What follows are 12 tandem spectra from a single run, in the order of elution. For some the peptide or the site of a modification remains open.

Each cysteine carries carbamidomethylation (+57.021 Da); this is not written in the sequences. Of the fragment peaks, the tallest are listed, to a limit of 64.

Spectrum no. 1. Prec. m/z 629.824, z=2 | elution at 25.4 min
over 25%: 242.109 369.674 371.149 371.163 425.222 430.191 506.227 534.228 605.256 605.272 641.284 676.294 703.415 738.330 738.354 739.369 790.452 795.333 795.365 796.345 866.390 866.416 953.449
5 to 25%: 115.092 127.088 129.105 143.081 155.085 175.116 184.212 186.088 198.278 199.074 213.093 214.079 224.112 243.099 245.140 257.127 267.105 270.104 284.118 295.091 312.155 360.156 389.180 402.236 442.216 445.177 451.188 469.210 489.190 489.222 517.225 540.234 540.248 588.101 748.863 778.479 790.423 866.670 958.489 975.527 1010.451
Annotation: y1 +R (175.116), y3 +NL (402.236), y6 +STI (703.415), y7 +S (790.452), y9 +GQ (975.527), b2 +[Delta:H(2)C(2)]-EG (213.093), b3 +A (284.118), b5 +GQ (469.210), y9-NH3 (958.489), b5-H2O (451.188), b10-H2O (953.449)
Putative IDs:
- [Delta:H(2)C(2)]-EGAGQSSTINLR (prob. 0.40)
- something else (prob. 0.60)
Observed mass: 1257.633 Da

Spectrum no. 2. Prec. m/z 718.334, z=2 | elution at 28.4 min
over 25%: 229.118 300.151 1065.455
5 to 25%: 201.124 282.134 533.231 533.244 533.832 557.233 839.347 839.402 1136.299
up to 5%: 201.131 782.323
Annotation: y4 (557.233), y8 (839.347), y10 +PE (1065.455), y10^2 (533.231), b2 +DL (229.118), b3 +A (300.151), a2 (201.124)
Putative IDs:
- DLAAPEGPAGYSCK (prob. 0.90)
Modified residues: only the fixed ones; Observed mass: 1434.653 Da; Stretches of unproven order: D1-L2, P5-E6, G7-G10, Y11-K14

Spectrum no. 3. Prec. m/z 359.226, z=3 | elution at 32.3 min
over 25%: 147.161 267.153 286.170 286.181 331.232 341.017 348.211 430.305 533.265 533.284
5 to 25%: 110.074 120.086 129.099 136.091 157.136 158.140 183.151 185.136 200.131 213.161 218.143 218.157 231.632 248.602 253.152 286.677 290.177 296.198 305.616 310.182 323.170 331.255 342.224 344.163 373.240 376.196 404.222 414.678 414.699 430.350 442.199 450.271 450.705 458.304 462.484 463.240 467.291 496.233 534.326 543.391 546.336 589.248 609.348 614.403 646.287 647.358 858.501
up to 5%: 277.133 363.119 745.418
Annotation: y2 +AK (218.143), y3 +L (331.232), y4 +V (430.305), y5 +L (543.391), y6 +A (614.403), b3 +[Delta:H(2)C(2)]-ALH (348.211), b4^2 +N (231.632), b5 +A (533.284), b5^2 (267.153), b7 +LV (745.418), b8 +L (858.501), y1-H2O (129.099), a2 (183.151), imm. H (110.074)
Putative IDs:
- [Delta:H(2)C(2)]-ALHNALVLAK (prob. 0.80)
- something else (prob. 0.20)
Observed mass: 1074.656 Da

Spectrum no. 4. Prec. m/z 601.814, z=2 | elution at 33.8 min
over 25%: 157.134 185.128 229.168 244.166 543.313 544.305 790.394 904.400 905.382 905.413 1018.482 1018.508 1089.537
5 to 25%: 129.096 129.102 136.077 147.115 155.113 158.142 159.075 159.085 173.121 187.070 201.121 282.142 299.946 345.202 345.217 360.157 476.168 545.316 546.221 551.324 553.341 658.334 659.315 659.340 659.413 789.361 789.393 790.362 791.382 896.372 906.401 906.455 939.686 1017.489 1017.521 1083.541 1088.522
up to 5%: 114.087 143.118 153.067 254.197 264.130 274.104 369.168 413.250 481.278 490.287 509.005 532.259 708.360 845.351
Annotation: y1 +K (147.115), y2 +P (244.166), y3 +T (345.217), y5 +PT (543.313), y6 +D (658.334), y7 +M (789.393), y8 +D (904.400), y9 +I (1017.489), y10 +A (1088.522), b2 +IA (185.128), b4 +ID (413.250), b6 +MD (659.315), y1-H2O (129.102), a2 (157.134), int IDM (360.157), y6 13C (659.340), y7 13C (790.394), y8 13C (905.413), y9 13C (1018.482), y9 13C (1018.508), y10 13C (1089.537)
Putative IDs:
- IAIDMDPTTPK as its M+1 isotope (prob. 0.99)
Modified residues: none; Observed mass: 1201.613 Da (M+1 peak); Stretches of unproven order: P7-T8

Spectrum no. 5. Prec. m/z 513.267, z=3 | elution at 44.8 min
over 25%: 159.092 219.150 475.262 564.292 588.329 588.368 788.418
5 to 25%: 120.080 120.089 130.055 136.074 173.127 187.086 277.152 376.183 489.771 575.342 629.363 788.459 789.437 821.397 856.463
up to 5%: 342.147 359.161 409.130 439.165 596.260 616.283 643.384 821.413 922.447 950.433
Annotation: y3 +SNR (376.183), y4 +V (475.262), y5 +L (588.329), y7 +AE (788.418), b7 (564.292), b9 +WA (821.413), b10 +E (950.433), y3-NH3 (359.161), a10 (922.447), imm. W (159.092)
Putative IDs:
- HAGAGGLWAELVSNR (prob. 0.90)
Modified residues: none; Observed mass: 1536.779 Da; Stretches of unproven order: H1-L7, S13-R15

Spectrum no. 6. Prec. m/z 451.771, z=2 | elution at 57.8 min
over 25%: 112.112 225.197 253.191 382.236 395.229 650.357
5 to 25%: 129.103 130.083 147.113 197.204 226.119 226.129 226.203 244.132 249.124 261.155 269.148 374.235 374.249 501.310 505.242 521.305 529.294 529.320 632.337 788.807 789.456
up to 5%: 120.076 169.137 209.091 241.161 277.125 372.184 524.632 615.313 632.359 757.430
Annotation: none made
Putative IDs: no reliable match
Observed mass: 901.527 Da

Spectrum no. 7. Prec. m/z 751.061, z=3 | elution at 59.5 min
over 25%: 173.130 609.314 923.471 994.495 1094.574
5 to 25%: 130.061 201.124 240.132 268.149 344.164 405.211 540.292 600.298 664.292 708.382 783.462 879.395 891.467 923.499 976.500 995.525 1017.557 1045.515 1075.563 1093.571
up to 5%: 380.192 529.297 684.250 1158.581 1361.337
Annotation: y5 (609.314), y6 +V (708.382), y8 +TN (923.471), y9 +A (994.495), y10 +V (1093.571), b2 +SI (201.124), b4 +GF (405.211), b11 (1045.515), b12 +I (1158.581), y9-H2O (976.500), y10-H2O (1075.563), b3-H2O (240.132), a2 (173.130)
Putative IDs:
- SIGFN[Deamidated]GLSNPGIVATNVDISFK (prob. 0.75)
- SIGFNGLSN[Deamidated]PGIVATNVDISFK (prob. 0.15)
Observed mass: 2250.161 Da

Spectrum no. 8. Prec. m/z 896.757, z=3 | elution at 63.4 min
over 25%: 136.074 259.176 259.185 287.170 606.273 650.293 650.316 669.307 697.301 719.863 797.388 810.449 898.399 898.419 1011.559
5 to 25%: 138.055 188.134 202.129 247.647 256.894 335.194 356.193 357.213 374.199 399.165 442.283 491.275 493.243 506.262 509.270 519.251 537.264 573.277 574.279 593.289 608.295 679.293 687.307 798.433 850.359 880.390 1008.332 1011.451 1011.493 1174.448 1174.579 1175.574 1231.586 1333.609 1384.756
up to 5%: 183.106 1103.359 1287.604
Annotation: y3 +TSK (335.194), y6 +GGG (506.262), y7 +S (593.289), y8 +G (650.316), y9 +F (797.388), y10 +T (898.419), y11 +L (1011.493), y12 +Y (1174.579), y13 +G (1231.586), b2 +[Delta:H(2)C(2)]-LF (287.170), b3 +S (374.199), b4 +Y (537.264), b5 +C (697.301), y10-H2O (880.390), b3-H2O (356.193), b4-H2O (519.251), b5-H2O (679.293), a2 (259.185), a4 (509.270), a5 (669.307), imm. Y (136.074), y12 13C (1175.574)
Putative IDs:
- [Delta:H(2)C(2)]-LFSYCLPSTSSSTGYLTFGSGGGTSK (prob. 0.90)
Modified residues: an acetaldehyde adduct on the N-terminus; Observed mass: 2687.249 Da; Stretches of unproven order: L1-F2, L6-T13, T24-K26

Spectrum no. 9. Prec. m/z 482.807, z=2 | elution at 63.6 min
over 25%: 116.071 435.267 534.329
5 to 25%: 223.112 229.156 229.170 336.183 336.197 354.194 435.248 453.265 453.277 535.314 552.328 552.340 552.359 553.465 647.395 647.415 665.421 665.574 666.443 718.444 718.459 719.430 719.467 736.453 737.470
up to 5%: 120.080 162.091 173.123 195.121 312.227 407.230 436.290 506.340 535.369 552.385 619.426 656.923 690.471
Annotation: y1 +P (116.071), y2 +L (229.156), b3 +[Acetyl]-TPI (354.194), b4 +V (453.265), b5 +V (552.340), b6 +L (665.421), b7 +A (736.453), b2-H2O (223.112), b3-H2O (336.197), b4-H2O (435.267), b5-H2O (534.329), b6-H2O (647.415), b7-H2O (718.444), int IVV (312.227)
Putative IDs:
- [Acetyl]-TPIVVLALP (prob. 0.50)
- something else (prob. 0.50)
Observed mass: 963.599 Da

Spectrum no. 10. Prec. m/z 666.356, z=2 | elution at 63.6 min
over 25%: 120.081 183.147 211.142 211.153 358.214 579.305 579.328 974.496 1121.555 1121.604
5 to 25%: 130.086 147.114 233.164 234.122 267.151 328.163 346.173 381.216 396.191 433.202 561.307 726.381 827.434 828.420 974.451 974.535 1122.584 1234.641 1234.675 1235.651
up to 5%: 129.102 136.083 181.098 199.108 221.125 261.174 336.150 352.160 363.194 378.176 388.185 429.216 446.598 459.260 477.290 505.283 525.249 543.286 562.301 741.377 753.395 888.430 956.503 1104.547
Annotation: y1 +K (147.114), y3 +FS (381.216), y5 +PT (579.305), y6 +F (726.381), y7 +T (827.434), y8 +F (974.496), y9 +F (1121.555), y9^2 (561.307), y10 +L (1234.641), b2 +PL (211.142), b3 +F (358.214), b4 +F (505.283), b6 +TF (753.395), y1-H2O (129.102), y1-NH3 (130.086), y3-H2O (363.194), y5-NH3 (562.301), y8-H2O (956.503), y9-NH3 (1104.547), a2 (183.147), a4 (477.290), int PT-H2O (181.098), int PT (199.108), int TFP-H2O (328.163), int TFS (336.150), int TFP (346.173), int FFT-H2O (378.176), int FFT (396.191), int PTFS (433.202), imm. F (120.081), y10 13C (1235.651)
Putative IDs:
- PLFFTFPTFSK (prob. 0.99)
Modified residues: none; Observed mass: 1330.697 Da; Stretches of unproven order: P7-T8, F9-S10

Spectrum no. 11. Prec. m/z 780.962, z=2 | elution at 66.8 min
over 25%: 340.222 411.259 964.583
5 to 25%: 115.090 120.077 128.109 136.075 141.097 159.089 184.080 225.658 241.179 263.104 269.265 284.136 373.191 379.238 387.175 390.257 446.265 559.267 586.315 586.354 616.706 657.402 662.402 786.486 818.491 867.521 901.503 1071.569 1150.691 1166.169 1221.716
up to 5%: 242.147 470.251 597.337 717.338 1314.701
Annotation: y6 (586.354), y7 +A (657.402), y9 +PI (867.521), y10 +P (964.583), y12 +AW (1221.716), b3 +[Acetyl]-ILA (340.222), b4 +A (411.259), b5 +W (597.337), a1 (128.109), int WP (284.136), int PPIA (379.238)
Putative IDs:
- [Acetyl]-ILAAWPPIAPVSGVK (prob. 0.40)
- something else (prob. 0.60)
Observed mass: 1559.909 Da

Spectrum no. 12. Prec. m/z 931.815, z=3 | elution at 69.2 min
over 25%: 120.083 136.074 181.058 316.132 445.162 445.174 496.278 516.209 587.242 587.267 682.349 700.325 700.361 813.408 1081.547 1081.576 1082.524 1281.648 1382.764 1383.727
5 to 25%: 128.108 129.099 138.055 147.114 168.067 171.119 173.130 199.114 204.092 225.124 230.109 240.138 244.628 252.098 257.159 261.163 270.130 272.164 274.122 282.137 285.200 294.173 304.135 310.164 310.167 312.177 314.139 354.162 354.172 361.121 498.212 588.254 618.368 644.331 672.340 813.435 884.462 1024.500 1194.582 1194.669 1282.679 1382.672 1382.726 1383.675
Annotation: y1 +K (147.114), y2 +Y (310.167), y4 +SV (496.278), y9 (1024.500), y10 +G (1081.547), y11 +L (1194.669), y12 +S (1281.648), y13 +T (1382.726), b2 +[Acetyl]-LC (316.132), b3 +E (445.174), b4 +A (516.209), b5 +A (587.242), b6 +L (700.325), b7 +I (813.408), b8 +A (884.462), y1-H2O (129.099), y4-NH3^2 (240.138), b4-H2O (498.212), b6-H2O (682.349), b10-H2O (1082.524), a1 (128.108), a6 (672.340), int LGT (272.164), int CEA (361.121), imm. Y (136.074), b5 13C (588.254)
Putative IDs:
- [Acetyl]-LCEAALIATDPTITSLGTNLEASVYK (prob. 0.90)
Modified residues: acetylation on the N-terminus; Observed mass: 2792.423 Da; Stretches of unproven order: L1-C2, T9-I13, T18-A22, S23-V24

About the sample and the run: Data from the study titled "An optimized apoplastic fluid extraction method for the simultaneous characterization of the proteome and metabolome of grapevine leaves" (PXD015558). The sample originates from Vitis vinifera. Apoplastic fluid from vacuum-infiltrated leaves; proteins precipitated with ammonium acetate in methanol, separated by 1D gel into two fractions, in-gel trypsin digestion; nanoLC425 Eksigent coupled to a TripleTOF 6600, search against NCBI Vitis vinifera. Conditions of this sample: material: leaf apoplastic fluid; extract: apoplastic proteins, methanol/ammonium acetate precipitated, in-gel trypsin digest. Protease used: trypsin. Recorded on TripleTOF 6600.